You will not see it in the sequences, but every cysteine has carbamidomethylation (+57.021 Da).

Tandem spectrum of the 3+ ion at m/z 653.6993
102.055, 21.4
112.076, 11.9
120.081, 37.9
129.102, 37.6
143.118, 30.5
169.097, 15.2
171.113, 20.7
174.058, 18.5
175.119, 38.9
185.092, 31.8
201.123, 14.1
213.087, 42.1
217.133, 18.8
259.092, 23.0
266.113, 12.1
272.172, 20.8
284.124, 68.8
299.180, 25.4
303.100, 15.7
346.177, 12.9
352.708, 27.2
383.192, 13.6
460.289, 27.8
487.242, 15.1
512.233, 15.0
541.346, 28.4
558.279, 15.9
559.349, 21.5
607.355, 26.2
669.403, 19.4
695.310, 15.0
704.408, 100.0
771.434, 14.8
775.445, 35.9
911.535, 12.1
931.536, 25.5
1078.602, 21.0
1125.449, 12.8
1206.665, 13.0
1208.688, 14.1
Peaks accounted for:
- y1 +R, 175.119
- y4 +TIA, 460.289
- y5 +F, 607.355
- y6 +P, 704.408
- y6++, 352.708
- y7 +A, 775.445
- y9 +GV, 931.536
- y10 +F, 1078.602
- y11 +Q, 1206.665
- b2 +DP, 213.087
- b3 +A, 284.124
- b4 +V, 383.192
- b5 +E, 512.233
- b3-H2O, 266.113
- a2, 185.092
- AV-CO internal, 143.118
- PA internal, 169.097
- AV internal, 171.113
- PFT internal, 346.177
- Imm-E, 102.055
- Imm-F, 120.081
Putative IDs:
1. DPAVELKQFGVAPFTIAR (prob. 0.99)
Modifications: none | Theoretical neutral mass: 1958.0625 Da | Matched intensity: 64% | Bond coverage: 12 of 17 | Order not shown by the fragments: D1-P2, L6-K7, G10-V11, T15-A17

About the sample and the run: Sample organism: Homo sapiens. Recorded for this sample: material: breast tumour tissue (FFPE) spiked with super-SILAC mix. Peptides were fragmented with HCD.